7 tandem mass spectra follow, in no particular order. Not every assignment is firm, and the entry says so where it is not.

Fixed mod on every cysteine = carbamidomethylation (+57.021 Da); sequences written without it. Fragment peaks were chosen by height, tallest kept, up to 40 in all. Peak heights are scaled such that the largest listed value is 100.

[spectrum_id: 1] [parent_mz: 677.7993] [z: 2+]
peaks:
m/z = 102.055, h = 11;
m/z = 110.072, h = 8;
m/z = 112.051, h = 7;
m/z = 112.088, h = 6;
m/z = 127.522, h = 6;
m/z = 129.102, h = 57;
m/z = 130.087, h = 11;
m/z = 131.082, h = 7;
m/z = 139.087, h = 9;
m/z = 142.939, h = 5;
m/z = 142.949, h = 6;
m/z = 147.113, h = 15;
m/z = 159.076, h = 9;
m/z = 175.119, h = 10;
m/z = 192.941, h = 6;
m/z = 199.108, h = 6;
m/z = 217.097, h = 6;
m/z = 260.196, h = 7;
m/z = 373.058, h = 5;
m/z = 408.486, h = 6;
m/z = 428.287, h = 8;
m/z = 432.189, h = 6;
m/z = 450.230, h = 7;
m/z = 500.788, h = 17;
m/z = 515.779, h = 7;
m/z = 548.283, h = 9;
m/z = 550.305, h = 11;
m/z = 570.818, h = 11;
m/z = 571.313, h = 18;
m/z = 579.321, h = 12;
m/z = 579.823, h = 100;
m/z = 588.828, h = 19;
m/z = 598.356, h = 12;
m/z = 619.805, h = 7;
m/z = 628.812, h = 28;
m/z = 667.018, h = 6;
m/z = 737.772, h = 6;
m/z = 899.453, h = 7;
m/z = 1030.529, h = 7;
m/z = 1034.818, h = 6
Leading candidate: unknown

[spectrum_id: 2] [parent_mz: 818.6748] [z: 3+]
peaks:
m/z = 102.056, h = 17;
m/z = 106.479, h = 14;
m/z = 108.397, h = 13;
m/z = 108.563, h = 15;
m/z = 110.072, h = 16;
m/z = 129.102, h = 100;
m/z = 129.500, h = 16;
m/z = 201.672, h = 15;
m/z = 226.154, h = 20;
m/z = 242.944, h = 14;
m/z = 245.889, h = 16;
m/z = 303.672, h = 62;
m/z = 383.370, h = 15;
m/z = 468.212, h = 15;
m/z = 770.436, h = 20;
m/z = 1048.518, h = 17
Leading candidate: unassigned

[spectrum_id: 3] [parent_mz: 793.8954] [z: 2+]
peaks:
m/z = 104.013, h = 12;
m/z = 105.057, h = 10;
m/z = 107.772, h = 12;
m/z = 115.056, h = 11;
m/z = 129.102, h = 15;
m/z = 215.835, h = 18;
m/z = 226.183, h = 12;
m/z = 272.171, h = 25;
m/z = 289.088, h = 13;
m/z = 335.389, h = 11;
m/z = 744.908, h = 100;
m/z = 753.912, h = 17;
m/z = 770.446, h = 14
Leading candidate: unassigned

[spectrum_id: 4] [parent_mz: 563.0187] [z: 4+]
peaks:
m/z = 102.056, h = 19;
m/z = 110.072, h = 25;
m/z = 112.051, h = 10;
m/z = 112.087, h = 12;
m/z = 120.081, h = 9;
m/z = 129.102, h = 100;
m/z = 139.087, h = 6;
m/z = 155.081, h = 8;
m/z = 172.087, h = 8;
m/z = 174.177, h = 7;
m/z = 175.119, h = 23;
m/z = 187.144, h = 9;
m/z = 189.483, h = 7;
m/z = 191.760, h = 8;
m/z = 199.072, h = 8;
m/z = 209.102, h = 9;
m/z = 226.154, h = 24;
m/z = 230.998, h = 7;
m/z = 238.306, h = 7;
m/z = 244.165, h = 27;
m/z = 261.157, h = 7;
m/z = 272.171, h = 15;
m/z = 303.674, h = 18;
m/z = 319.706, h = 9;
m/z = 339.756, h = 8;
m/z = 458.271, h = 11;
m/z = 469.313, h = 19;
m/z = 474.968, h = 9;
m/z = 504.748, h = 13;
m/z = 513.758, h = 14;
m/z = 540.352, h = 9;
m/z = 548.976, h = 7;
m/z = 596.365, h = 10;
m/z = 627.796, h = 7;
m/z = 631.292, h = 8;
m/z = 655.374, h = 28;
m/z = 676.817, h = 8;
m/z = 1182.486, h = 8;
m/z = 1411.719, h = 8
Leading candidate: unknown

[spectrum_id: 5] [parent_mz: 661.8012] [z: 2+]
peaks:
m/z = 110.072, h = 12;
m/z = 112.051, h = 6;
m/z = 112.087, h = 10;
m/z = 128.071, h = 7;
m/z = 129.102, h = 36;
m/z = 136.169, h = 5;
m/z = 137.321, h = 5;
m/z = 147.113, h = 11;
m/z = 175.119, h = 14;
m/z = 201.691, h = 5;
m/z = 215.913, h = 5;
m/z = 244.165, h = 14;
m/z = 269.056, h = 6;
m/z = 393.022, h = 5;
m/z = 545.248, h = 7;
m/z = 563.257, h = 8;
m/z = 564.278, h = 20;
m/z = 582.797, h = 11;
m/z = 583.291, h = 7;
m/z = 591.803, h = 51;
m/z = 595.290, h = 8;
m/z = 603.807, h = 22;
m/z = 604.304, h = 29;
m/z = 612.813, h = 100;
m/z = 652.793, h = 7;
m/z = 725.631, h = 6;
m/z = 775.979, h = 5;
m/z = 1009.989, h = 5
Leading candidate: unknown

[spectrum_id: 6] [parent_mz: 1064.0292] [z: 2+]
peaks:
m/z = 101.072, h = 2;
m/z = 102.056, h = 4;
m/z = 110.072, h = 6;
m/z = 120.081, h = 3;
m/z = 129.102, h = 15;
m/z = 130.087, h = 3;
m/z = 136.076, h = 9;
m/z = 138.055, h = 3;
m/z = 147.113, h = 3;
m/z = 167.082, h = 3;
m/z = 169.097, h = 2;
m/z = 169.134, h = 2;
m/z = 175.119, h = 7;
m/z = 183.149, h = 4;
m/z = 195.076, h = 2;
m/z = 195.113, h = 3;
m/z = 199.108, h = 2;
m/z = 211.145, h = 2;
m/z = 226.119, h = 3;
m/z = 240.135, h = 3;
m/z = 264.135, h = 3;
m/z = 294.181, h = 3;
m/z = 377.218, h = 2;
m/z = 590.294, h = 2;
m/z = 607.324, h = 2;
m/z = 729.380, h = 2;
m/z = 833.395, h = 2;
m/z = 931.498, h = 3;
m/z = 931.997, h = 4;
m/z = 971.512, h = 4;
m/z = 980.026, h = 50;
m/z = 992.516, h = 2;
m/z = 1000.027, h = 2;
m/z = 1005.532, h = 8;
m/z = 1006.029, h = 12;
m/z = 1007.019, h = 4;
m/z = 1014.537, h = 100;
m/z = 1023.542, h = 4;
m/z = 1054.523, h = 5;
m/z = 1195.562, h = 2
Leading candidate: unassigned

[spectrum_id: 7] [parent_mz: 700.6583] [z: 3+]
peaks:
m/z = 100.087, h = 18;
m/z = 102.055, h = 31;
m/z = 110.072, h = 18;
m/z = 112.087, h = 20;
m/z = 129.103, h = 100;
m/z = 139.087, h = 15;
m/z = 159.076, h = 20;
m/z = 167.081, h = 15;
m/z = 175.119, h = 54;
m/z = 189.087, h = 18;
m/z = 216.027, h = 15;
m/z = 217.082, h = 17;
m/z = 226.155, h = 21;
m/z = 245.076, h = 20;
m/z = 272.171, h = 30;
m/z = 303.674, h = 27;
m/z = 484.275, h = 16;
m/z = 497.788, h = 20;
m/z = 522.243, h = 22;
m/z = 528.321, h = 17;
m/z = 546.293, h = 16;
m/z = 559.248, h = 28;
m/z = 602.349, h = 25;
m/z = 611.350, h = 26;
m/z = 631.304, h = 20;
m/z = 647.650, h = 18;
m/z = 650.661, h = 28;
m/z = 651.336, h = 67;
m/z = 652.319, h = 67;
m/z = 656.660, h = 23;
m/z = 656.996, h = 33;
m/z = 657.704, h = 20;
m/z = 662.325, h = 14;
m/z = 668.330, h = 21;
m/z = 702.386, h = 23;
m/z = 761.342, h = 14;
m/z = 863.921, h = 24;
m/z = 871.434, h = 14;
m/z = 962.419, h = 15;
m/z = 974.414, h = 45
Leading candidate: none found

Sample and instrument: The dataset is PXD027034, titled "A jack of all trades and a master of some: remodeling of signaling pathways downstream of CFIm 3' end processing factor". This sample is of Homo sapiens origin. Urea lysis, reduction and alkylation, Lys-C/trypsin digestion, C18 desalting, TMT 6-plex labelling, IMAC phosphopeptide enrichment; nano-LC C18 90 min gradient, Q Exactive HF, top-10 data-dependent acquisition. Recorded on Q Exactive HF.